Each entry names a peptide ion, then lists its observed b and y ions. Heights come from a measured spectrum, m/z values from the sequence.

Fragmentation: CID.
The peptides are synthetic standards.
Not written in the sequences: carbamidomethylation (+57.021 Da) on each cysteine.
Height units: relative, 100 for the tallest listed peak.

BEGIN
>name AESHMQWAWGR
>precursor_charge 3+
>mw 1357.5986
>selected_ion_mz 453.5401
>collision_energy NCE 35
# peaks
1) 175.119, 1 (y1)
2) 201.087, 14 (b2)
3) 209.614, 4 (y3++)
4) 213.093, 1 (b4++)
5) 232.140, 12 (y2)
6) 245.132, 6 (y4++)
7) 278.613, 1 (b5++)
8) 288.119, 1 (b3)
9) 338.172, 19 (y5++)
10) 342.642, 9 (b6++)
11) 402.201, 1 (y6++)
12) 418.220, 97 (y3)
13) 425.178, 7 (b4)
14) 435.682, 43 (b7++)
15) 467.721, 1 (y7++)
16) 471.200, 49 (b8++)
17) 489.257, 34 (y4)
18) 536.251, 3 (y8++)
19) 556.218, 9 (b5)
20) 564.240, 6 (b9++)
21) 579.767, 100 (y9++)
22) 592.751, 1 (b10++)
23) 644.288, 11 (y10++)
24) 675.336, 14 (y5)
25) 684.277, 12 (b6)
26) 803.395, 1 (y6)
27) 870.356, 5 (b7)
28) 934.435, 1 (y7)
29) 941.393, 4 (b8)
END

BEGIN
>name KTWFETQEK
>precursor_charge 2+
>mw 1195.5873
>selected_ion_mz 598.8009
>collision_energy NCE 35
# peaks
1) 230.150, 7 (b2)
2) 253.134, 1 (y4++)
3) 276.155, 4 (y2)
4) 282.152, 1 (b4++)
5) 317.656, 1 (y5++)
6) 346.674, 1 (b5++)
7) 391.190, 1 (y6++)
8) 397.198, 1 (b6++)
9) 404.214, 2 (y3)
10) 416.229, 3 (b3)
11) 461.227, 1 (b7++)
12) 505.262, 26 (y4)
13) 525.748, 1 (b8++)
14) 534.753, 1 (y8++)
15) 563.298, 4 (b4)
16) 634.304, 20 (y5)
17) 692.340, 12 (b5)
18) 781.373, 48 (y6)
19) 793.388, 4 (b6)
20) 921.446, 6 (b7)
21) 967.452, 82 (y7)
22) 1050.489, 28 (b8)
23) 1068.500, 100 (y8)
END

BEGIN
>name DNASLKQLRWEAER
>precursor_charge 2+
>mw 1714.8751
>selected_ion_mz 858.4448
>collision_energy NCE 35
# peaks
1) 301.114, 1 (b3)
2) 304.162, 1 (y2)
3) 375.199, 5 (y3)
4) 379.196, 1 (b7++)
5) 388.146, 1 (b4)
6) 480.257, 1 (y7++)
7) 501.230, 1 (b5)
8) 504.241, 1 (y4)
9) 544.286, 1 (y8++)
10) 606.828, 1 (b10++)
11) 608.333, 2 (y9++)
12) 629.325, 1 (b6)
13) 664.875, 1 (y10++)
14) 671.349, 1 (b11++)
15) 690.321, 5 (y5)
16) 706.868, 1 (b12++)
17) 708.391, 1 (y11++)
18) 743.910, 8 (y12++)
19) 757.384, 2 (b7)
20) 771.389, 3 (b13++)
21) 800.931, 100 (y13++)
22) 846.422, 1 (y6)
23) 870.468, 1 (b8)
24) 959.506, 1 (y7)
25) 1026.569, 2 (b9)
26) 1087.564, 1 (y8)
27) 1212.648, 1 (b10)
28) 1215.659, 1 (y9)
29) 1328.743, 1 (y10)
30) 1341.691, 5 (b11)
31) 1412.728, 1 (b12)
32) 1415.775, 1 (y11)
33) 1486.812, 1 (y12)
34) 1541.771, 5 (b13)
35) 1600.855, 1 (y13)
END

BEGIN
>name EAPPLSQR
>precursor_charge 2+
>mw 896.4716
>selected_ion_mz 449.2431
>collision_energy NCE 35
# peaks
1) 175.119, 1 (y1)
2) 201.087, 1 (b2)
3) 252.150, 1 (y4++)
4) 298.140, 1 (b3)
5) 300.677, 1 (y5++)
6) 303.178, 4 (y2)
7) 349.203, 100 (y6++)
8) 384.722, 1 (y7++)
9) 390.210, 15 (y3)
10) 395.193, 1 (b4)
11) 503.294, 2 (y4)
12) 508.277, 1 (b5)
13) 595.309, 1 (b6)
14) 600.346, 5 (y5)
15) 697.399, 5 (y6)
16) 723.367, 1 (b7)
17) 768.436, 1 (y7)
END